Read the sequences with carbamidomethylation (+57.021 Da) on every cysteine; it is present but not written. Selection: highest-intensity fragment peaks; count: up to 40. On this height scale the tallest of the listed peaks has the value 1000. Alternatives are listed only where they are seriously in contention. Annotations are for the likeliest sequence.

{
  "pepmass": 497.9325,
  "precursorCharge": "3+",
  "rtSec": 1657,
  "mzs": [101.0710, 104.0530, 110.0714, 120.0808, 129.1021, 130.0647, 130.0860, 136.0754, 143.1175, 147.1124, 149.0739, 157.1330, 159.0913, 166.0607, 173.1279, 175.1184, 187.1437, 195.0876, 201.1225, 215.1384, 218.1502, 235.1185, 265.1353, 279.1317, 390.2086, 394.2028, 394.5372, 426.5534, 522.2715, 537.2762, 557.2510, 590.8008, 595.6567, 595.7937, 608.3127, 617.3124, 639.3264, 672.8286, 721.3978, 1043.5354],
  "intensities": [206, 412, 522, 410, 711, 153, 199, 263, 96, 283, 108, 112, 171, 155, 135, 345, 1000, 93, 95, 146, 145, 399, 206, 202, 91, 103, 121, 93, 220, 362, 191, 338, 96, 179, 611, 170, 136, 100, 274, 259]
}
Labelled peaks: 175.1184 [y1 +R], 390.2086 [y3 +SQ], 537.2762 [y4 +F], 608.3127 [y5 +A], 721.3978 [y6 +L], 1043.5354 [y10], 522.2715 [y10^2], 590.8008 [y11^2 +H], 394.2028 [y11^3], 639.3264 [y12^2 +P], 426.5534 [y12^3], 215.1384 [b2 +TL], 187.1437 [a2], 195.0876 [int HG], 235.1185 [int PH], 101.0710 [Imm-Q], 110.0714 [Imm-H], 120.0808 [Imm-F], 394.5372 [y11^3+i]
Match: TLPHGAGHLAFSQR [99%]
Modified residues: none | Matched intensity: 58% | Bonds covered: 8 of 13 | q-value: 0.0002 | Source protein: WD repeat-containing protein 46 (WDR46, O15213) | Neutral mass: 1490.776 Da

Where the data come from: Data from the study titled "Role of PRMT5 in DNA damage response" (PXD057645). Sample species: Homo sapiens. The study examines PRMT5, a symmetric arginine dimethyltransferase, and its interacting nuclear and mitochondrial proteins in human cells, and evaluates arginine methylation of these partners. Cleaved with trypsin. Fragmentation: HCD; instrument: Orbitrap Exploris 240.